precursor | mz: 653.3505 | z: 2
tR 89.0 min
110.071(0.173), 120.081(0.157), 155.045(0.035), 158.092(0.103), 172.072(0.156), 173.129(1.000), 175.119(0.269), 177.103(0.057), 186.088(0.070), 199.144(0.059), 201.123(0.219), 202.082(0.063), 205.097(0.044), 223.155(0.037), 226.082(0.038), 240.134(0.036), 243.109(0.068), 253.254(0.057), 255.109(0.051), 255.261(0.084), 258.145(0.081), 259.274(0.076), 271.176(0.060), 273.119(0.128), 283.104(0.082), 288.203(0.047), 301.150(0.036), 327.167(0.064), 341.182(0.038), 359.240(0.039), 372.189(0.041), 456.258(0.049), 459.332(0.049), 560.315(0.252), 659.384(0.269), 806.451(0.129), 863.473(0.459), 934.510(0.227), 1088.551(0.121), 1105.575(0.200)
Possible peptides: {"SLGNAGFVSNAIR": "99%"}
Modifications: none; Calculated monoisotopic mass: 1304.6837 Da; Mass error: +2.1 ppm; Observed mass: 1304.686 Da
Matched peaks:
120.081,immonium F
158.092,y1-17
172.072,GN internal
173.129,a2
175.119,y1
177.103,GF-28 internal
186.088,NA internal
201.123,b2
202.082,SN internal
205.097,GF internal
240.134,b3-18
243.109,GNA internal
255.109,SNA-18 internal
258.145,b3
271.176,y2-17
273.119,SNA internal
288.203,y2
301.150,VSN internal
359.240,y3
372.189,b4
456.258,y4-17
560.315,y5
659.384,y6
806.451,y7
863.473,y8
934.510,y9
1088.551,y11-17
1105.575,y11

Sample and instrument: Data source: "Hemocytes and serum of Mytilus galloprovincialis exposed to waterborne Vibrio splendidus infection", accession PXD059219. The sample derives from Mytilus galloprovincialis. Digestion was done with trypsin. Recorded on LTQ Orbitrap Elite.